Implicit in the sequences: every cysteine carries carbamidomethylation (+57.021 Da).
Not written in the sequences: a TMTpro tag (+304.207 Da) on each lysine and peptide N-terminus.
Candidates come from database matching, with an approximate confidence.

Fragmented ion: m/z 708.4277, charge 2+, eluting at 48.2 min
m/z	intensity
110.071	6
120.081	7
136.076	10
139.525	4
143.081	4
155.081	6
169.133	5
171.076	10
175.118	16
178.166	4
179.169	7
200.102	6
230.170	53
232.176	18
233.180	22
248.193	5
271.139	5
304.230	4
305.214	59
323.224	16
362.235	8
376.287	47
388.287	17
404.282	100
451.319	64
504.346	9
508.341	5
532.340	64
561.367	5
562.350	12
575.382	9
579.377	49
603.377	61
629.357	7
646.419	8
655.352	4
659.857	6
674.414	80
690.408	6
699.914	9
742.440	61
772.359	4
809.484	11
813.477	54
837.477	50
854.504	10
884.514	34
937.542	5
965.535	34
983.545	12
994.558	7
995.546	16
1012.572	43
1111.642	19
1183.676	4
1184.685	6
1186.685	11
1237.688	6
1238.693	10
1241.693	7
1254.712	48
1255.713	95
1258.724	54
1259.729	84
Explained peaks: 136.076 = imm Y, 143.081 = int(AA), 200.102 = int(QA), 271.139 = int(QAA), 305.214 = whole tag, 376.287 = a1, 404.282 = b1, 451.319 = y1, 504.346 = a2, 532.340 = b2, 561.367 = y2-H2O, 562.350 = y2-NH3, 575.382 = a3, 579.377 = y2, 603.377 = b3, 646.419 = a4, 674.414 = b4, 699.914 = prec-NH3^2, 742.440 = y3, 809.484 = a5, 813.477 = y4, 837.477 = b5, 884.514 = y5, 937.542 = a6, 965.535 = b6, 995.546 = y6-NH3, 1012.572 = y6
Sequences that fit:
* VQAAYQK, probability 0.99
Mods: only the fixed ones; Chemical formula: C52[13C]14H108N12[15N]4O17; Matched intensity: 59%; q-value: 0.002; Protein: Hemoglobin subunit beta (HBB, P68871); Residues: 127-133; Observed mass: 1414.841 Da; Termini: one end was not made by the enzyme; Residues whose order the peaks leave open: none

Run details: Sample organism: Homo sapiens. Peptides were generated by digestion with trypsin. Spectra were recorded on Orbitrap Exploris 480 using HCD fragmentation.